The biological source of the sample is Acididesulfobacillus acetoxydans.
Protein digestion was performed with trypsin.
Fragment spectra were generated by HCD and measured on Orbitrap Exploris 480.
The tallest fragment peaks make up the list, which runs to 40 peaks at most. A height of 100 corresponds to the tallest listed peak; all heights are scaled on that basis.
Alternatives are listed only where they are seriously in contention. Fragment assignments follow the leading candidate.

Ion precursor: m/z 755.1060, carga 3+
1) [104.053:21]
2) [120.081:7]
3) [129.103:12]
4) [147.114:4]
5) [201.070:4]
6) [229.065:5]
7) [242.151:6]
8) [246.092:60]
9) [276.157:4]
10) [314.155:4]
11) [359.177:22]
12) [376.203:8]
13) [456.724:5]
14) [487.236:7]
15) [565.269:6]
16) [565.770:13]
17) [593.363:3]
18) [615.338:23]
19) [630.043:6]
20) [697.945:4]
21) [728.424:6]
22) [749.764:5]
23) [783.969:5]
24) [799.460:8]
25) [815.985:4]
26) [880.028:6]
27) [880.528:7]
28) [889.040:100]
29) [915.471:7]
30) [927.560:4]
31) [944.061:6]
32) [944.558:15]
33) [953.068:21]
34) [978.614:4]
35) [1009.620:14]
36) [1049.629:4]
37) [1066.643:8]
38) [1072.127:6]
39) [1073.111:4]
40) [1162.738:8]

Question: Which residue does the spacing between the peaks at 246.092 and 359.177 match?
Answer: They sit 113.085 apart, and that matches leucine or isoleucine (L/I) (residue mass 113.084).

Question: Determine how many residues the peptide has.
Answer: Number of residues: 20.

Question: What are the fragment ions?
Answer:
  889.040 y16++
  246.092 b2
  615.338 y5
  359.177 b3
  104.053 immonium M
  953.068 y17++
  944.558 y17-NH3++
  129.103 y1-H2O
  799.460 y7
  880.528 y16-NH3++
  487.236 b4
  242.151 internal IQ
  944.061 y17-H2O++
  728.424 y6
  880.028 y16-H2O++
  783.969 y14++
  229.065 b2-NH3
  697.945 y12++
  276.157 y2
  147.114 y1
  927.560 y8
  815.985 b15-H2O++

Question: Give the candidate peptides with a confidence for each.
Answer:
1. MNIQPLGDRVVIKALPLEEK - 0.99

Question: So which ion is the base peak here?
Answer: The peak at m/z 889.040 is assigned to y16++, which represents the last 16 residues (PLGDRVVIKALPLEEK), charge 2+.

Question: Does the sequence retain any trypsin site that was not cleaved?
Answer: Uncut after R9 and K13; total 2.

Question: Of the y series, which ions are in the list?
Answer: y1, y2, y5, y6, y7, y8, y12, y14, y16 and y17.